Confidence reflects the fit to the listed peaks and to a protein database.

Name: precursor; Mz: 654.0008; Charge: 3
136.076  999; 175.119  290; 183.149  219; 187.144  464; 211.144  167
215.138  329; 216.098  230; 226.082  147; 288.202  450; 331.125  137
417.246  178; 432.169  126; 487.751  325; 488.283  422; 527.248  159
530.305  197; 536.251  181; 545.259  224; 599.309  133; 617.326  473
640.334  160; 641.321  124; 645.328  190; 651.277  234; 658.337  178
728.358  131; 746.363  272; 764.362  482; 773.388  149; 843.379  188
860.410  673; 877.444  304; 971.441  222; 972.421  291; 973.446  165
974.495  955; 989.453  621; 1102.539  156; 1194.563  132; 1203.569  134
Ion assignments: y1 (175.119) | y2 (288.202) | y3 (417.246) | y4 (488.283) | y5 (617.326) | y6 (746.363) | y7 (860.410) | y8 (989.453) | y9 (1102.539) | b2 (215.138) | b5 (545.259) | b6 (658.337) | y5-H2O (599.309) | y6-H2O (728.358) | y7-NH3 (843.379) | y8-H2O (971.441) | y8-NH3 (972.421) | b5-H2O (527.248) | b6-H2O (640.334) | b6-NH3 (641.321) | a2 (187.144) | int(TN) (216.098) | int(NTD) (331.125) | int(TNTD) (432.169)
Interpretation: LTNTDIVTLENEEAELR
Posterior probability: 99%
Calculated mass: 1958.9797 Da | Explained intensity: 57% | Bond coverage: 12 of 16 | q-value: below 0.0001 | Taxon: Streptococcus mutans | Order not fixed by the main ion series: L1-T2, N3-D5, V7-T8

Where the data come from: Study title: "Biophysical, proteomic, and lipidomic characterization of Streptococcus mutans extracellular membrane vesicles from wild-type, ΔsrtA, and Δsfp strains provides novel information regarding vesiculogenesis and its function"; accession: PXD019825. Taxon: Streptococcus mutans serotype C. Recorded for this sample: material: cytoplasmic membrane; medium: Terleckyj defined medium; genotype: wild type. Digestion was done with trypsin. Spectrometer: Q Exactive HF.